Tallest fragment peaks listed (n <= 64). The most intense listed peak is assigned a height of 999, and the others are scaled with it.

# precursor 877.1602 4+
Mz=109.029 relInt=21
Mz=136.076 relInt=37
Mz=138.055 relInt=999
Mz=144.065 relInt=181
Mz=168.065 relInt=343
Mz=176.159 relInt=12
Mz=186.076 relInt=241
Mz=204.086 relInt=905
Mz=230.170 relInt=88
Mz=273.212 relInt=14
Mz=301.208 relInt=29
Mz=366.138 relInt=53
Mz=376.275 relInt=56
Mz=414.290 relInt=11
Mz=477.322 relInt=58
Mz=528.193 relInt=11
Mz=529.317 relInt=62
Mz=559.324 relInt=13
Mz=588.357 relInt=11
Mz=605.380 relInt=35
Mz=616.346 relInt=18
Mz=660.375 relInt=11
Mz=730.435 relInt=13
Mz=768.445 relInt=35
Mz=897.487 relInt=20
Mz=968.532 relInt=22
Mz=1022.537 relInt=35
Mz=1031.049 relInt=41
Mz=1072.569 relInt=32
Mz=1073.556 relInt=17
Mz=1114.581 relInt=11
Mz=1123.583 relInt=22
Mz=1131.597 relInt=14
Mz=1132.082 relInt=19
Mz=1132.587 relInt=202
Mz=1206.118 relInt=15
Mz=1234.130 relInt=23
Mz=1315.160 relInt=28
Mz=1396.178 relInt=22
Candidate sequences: {"[TMT6plex]-ALDNSSLYAEYQTK[TMT6plex] plus an N-glycan near 1445 Da; its composition is open": 0.90}
Assigned peaks: 136.076 [imm Y], 138.055 [HexNAc fragment oxonium], 144.065 [HexNAc fragment oxonium], 168.065 [HexNAc-2H2O oxonium], 186.076 [HexNAc-H2O oxonium], 204.086 [HexNAc oxonium], 230.170 [cleaved tag], 273.212 [a1], 301.208 [b1], 366.138 [HexHexNAc oxonium], 376.275 [y1], 414.290 [b2], 477.322 [y2], 528.193 [Hex2HexNAc oxonium], 529.317 [b3], 588.357 [y3-NH3], 605.380 [y3], 768.445 [y4], 897.487 [y5], 968.532 [y6], 1031.049 [Y0^2+], 1131.597 [y7], 1132.587 [Y1^2+], 1234.130 [Y2^2+], 1315.160 [Y3^2+], 1396.178 [Y4^2+]

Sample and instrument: Taxonomy: Equus caballus. Sample conditions: material: saliva; mixed conditions: acute abdominal disease and healthy horses with pooled internal standard. The protease used was trypsin. Instrument of acquisition: Q Exactive Plus.